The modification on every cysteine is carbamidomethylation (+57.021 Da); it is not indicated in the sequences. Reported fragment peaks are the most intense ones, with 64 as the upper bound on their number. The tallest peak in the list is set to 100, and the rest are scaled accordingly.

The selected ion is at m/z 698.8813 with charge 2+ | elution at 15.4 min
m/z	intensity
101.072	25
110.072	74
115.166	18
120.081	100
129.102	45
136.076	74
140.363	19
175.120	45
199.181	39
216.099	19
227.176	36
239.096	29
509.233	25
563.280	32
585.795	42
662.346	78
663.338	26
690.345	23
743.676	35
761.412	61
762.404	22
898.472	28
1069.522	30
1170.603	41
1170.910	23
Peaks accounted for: 110.072 (immonium H), 175.120 (y1), 199.181 (a2), 216.099 (int TN), 227.176 (b2), 563.280 (y5), 585.795 (y11^2+), 662.346 (y6), 761.412 (y7), 898.472 (y8), 1069.522 (y10), 1170.603 (y11)
Top candidate: ILTNGHVVGETTR (0.99)
Monoisotopic mass: 1395.7470 Da
Error: +0.7 ppm
Explained intensity: 53%
Cleavages seen: 7 of 12
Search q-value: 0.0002

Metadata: Species sampled: Toxoplasma gondii RH. Digestion of the proteins employed trypsin. Acquisition: HCD on Q Exactive HF.